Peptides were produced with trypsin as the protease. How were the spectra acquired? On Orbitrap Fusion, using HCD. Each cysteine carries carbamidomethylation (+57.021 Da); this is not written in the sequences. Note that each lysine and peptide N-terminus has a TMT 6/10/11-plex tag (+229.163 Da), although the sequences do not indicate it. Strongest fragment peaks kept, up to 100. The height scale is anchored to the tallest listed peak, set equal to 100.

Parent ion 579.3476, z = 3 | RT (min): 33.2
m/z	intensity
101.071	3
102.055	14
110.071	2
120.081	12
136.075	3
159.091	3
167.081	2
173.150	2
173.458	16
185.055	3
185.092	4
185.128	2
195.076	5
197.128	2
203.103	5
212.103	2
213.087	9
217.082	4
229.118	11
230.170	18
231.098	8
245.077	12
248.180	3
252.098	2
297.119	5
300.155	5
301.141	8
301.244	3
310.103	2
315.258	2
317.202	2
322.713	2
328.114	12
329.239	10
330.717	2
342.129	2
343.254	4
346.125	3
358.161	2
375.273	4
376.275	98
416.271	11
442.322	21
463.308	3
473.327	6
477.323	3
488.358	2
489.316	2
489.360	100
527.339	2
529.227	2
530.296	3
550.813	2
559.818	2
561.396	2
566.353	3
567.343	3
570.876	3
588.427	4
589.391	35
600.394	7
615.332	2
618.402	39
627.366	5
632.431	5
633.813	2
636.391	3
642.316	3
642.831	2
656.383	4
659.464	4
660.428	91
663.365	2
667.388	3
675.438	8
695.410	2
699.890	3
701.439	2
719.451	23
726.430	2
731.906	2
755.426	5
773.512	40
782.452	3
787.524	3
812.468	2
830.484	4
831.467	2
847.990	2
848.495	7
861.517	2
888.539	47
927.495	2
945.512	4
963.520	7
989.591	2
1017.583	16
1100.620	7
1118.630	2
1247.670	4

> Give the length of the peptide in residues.
11 residues long.

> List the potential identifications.
VIFALDETELK (confident)

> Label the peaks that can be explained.
102.06 -> imm(E), 120.08 -> imm(F), 185.13 -> internal AL, 203.10 -> internal ET-CO, 213.09 -> internal ET-H2O, 217.08 -> internal DE-CO, 229.12 -> internal LD, 230.17 -> intact tag, 231.10 -> internal ET, 245.08 -> internal DE, 300.16 -> internal ALD, 301.24 -> a1, 328.11 -> internal DET-H2O, 329.24 -> b1, 346.13 -> internal DET, 358.16 -> internal LDE, 376.28 -> y1, 442.32 -> b2, 489.36 -> y2, 530.30 -> y7-NH3++, 561.40 -> a3, 589.39 -> b3, 600.39 -> y3-H2O, 618.40 -> y3, 632.43 -> a4, 660.43 -> b4, 701.44 -> y4-H2O, 719.45 -> y4, 773.51 -> b5, 830.48 -> y5-H2O, 831.47 -> y5-NH3, 848.50 -> y5, 888.54 -> b6, 945.51 -> y6-H2O, 963.52 -> y6, 989.59 -> a7, 1017.58 -> b7, 1100.62 -> b8-H2O, 1118.63 -> b8, 1247.67 -> b9